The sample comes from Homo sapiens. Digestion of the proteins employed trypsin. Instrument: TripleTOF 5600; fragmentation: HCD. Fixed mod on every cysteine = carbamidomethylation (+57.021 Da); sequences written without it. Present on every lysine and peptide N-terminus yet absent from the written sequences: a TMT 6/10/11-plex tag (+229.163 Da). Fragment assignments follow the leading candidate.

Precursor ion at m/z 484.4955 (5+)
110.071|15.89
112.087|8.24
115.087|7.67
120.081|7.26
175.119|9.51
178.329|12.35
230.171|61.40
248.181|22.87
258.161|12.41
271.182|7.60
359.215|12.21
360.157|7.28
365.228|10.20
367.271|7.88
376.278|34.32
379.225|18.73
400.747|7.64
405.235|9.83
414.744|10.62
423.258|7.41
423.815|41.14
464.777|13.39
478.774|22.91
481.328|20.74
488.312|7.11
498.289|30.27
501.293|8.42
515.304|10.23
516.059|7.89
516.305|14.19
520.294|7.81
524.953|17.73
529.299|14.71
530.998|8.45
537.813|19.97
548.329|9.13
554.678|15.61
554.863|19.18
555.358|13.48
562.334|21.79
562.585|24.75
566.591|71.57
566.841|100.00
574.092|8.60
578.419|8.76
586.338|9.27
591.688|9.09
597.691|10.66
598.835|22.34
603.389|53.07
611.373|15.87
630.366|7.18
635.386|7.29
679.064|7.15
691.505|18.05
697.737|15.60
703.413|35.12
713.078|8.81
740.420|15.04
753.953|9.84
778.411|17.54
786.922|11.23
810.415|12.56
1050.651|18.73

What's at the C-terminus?
Residue: lysine (K).

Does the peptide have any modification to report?
Negative.

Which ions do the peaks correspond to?
376.278	y1 +K
367.271	y2++ +K
423.815	y3++ +L
481.328	y4++ +D
554.863	y5++ +F
603.389	y6++ +P
488.312	y8+++ +TR
530.998	y9+++ +Q
554.678	y10+++ +A
597.691	y11+++ +E
635.386	y12+++ +L
359.215	b1 +E
258.161	b2++ +R
379.225	b4++ +LE
414.744	b5++ +A
478.774	b6++ +Q
529.299	b7++ +T
405.235	b8+++ +R
786.922	b11++ +PFD
524.953	b11+++
498.289	b2-NH3
611.373	b3-NH3
740.420	b4-NH3
520.294	b7-H2O++
598.835	b8-NH3++
778.411	b11-NH3++
360.157	internal PFD
112.087	immonium R-NH3
120.081	immonium F
230.171	whole tag

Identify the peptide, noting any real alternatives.
ERLEAQTRPFDLKK
Confidence: near certain
Alternatives: none in contention

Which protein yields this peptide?
Myosin-7 (MYH7, P12883), residues 22 to 35.

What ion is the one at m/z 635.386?
m/z: 635.386 | Ion: y12+++ | Description: the last 12 residues (LEAQTRPFDLKK), charge 3+

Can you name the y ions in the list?
y1, y2, y3, y4, y5, y6, y8, y9, y10, y11 and y12.